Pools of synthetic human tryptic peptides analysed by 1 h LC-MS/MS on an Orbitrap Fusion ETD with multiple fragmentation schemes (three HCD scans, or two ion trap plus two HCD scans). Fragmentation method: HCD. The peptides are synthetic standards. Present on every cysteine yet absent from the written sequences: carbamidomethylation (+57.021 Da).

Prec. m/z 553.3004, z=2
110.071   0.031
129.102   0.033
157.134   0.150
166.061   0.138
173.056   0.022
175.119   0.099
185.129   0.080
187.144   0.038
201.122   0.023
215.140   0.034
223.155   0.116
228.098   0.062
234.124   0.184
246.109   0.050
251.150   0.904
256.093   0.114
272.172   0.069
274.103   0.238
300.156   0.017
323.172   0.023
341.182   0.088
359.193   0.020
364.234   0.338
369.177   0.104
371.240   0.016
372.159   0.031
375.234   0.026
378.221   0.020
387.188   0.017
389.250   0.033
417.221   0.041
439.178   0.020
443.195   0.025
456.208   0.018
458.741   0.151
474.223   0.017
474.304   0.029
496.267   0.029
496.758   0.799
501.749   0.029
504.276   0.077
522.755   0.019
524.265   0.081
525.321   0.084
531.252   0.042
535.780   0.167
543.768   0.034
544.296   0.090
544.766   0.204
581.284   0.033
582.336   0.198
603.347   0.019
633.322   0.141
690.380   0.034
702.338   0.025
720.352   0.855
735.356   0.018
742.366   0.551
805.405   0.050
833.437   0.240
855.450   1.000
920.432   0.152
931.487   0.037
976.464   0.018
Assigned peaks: 175.119 (y1) | 371.240 (y3) | 582.336 (y6) | 742.366 (y7) | 855.450 (y8) | 496.758 (y9²⁺) | 251.150 (b2) | 364.234 (b3) | 524.265 (b4) | 581.284 (b5) | 735.356 (b7) | 931.487 (b9) | 223.155 (a2) | 496.267 (a4) | 544.296 (parent-H2O²⁺) | 110.071 (imm(H))
Plausible peptides:
  LHLCGPGPVR (99%)
Chemical formula: C48H80N16O12S
Monoisotopic mass: 1104.5862 Da
Precursor neutral mass: 1104.586 Da
Apparently also in the isolation window: DGTISEDTIR (2+, m/z 553.77): 173.056 (b2) | 274.103 (b3) | 387.188 (b4) | 389.250 (y3) | 474.223 (b5) | 504.276 (y4) | 633.322 (y5) | 720.352 (y6) | 833.437 (y7)